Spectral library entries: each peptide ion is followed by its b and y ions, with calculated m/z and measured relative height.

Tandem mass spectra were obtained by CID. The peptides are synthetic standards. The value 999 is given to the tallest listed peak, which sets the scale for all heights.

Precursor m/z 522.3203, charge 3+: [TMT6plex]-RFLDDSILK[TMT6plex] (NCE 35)
301.726 10 y3²⁺
323.716 20 b3²⁺
345.242 50 y4²⁺
376.276 130 y1
381.229 440 b4²⁺
386.271 20 b1
402.755 50 y5²⁺
438.742 999 b5²⁺
460.269 10 y6²⁺
482.258 80 b6²⁺
489.360 220 y2
533.340 20 b2
538.801 90 b7²⁺
590.345 30 y8²⁺
595.343 50 b8²⁺
602.444 40 y3
646.424 10 b3
689.476 330 y4
761.451 10 b4
804.503 110 y5
963.510 20 b6
1076.594 10 b7

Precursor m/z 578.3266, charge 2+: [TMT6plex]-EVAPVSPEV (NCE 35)
344.182 719 y3
431.214 200 y4
458.281 250 b2
529.318 260 b3
530.282 50 y5
627.335 140 y6
698.372 20 y7
725.440 260 b5
812.472 999 b6
1038.567 20 b8

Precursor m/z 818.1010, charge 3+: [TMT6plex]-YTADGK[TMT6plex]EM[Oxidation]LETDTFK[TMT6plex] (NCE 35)
376.276 111 y1
612.337 222 b7²⁺
624.392 666 y3
680.345 999 b4
739.419 111 y4
840.466 222 y5
886.979 999 y11²⁺
914.956 555 b12²⁺
969.509 111 y6

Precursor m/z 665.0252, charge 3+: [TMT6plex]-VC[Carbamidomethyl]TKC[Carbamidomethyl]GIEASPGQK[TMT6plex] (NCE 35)
329.708 423 y4²⁺
359.710 38 b4²⁺
373.224 115 y5²⁺
376.276 192 y1
473.264 38 y7²⁺
504.334 154 y2
524.778 230 b7²⁺
529.806 77 y8²⁺
558.317 38 y9²⁺
561.356 307 y3
589.299 230 b8²⁺
590.317 77 b3
624.818 346 b9²⁺
638.332 807 y10²⁺
658.409 999 y4
716.860 115 b11²⁺
718.412 77 b4
745.441 461 y5
752.903 38 y12²⁺
809.400 154 b13²⁺
816.478 192 y6
832.919 38 y13²⁺
878.443 77 b5
945.520 230 y7
1048.548 77 b7
1335.660 115 b10